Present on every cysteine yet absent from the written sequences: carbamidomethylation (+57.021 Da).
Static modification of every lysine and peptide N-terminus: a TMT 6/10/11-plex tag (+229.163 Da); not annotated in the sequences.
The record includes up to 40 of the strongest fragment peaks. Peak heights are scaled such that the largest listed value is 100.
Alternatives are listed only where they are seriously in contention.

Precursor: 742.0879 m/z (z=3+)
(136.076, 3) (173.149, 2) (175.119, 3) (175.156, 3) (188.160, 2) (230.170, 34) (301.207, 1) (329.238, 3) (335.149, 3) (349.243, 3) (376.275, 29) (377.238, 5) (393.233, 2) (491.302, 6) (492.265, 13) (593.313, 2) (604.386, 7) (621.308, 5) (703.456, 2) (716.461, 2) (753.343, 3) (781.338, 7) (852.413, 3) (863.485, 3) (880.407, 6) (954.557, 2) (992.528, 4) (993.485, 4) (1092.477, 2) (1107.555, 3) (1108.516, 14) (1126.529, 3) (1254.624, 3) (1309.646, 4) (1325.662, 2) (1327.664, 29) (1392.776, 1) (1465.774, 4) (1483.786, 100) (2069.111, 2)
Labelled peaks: 175.119 y1; 301.207 b1; 136.076 immonium Y; 230.170 tag ion
First choice: AFPNKQGYVLSSIEGR - 0.60

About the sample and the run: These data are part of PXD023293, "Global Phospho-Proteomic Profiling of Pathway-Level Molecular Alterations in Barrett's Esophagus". Sampled organism(s): Homo sapiens. Conditions of this sample: material: esophageal biopsy; multiplexed: Barrett's esophagus, paired adjacent normal and non-Barrett's control biopsies. The protein sample was treated with trypsin for digestion. Instrument of acquisition: Q Exactive HF-X. Fragment m/z values are singly charged equivalents where a charge could be assigned, and as recorded otherwise.